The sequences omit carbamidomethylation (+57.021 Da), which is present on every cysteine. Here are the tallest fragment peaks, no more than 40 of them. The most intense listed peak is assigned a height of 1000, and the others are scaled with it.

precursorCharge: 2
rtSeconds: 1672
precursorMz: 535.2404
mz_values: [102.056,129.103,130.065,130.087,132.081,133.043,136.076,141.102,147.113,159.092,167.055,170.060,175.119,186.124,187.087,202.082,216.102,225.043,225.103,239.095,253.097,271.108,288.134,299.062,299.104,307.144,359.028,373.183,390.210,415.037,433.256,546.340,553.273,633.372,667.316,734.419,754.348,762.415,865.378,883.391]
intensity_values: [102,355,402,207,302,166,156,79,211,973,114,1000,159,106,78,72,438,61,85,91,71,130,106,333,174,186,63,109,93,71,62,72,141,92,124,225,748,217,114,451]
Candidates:
1. WESNYNTR (prob. 0.99)
PTMs: none | Calculated mass: 1068.4625 Da | Bonds covered: 6 of 7 | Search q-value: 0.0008
Fragment annotation:
| m/z | ion |
|---|---|
| 102.056 | Imm-E |
| 136.076 | Imm-Y |
| 159.092 | Imm-W |
| 175.119 | y1 |
| 288.134 | a2 |
| 373.183 | y3-NH3 |
| 390.210 | y3 |
| 553.273 | y4 |
| 667.316 | y5 |
| 754.348 | y6 |
| 865.378 | y7-H2O |
| 883.391 | y7 |
Probably mixed in: RIYLSECK, charge 2, m/z 534.78; its peaks: y1 147.113, y2 307.144, b3 433.256, b4 546.340, b5 633.372, b6 762.415

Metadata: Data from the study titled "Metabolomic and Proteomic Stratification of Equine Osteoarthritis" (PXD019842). Organism: Equus caballus. Experimental condition: material: synovial fluid; extract: ProteoMiner depleted. The protein sample was treated with trypsin for digestion. MS/MS acquired on Q Exactive.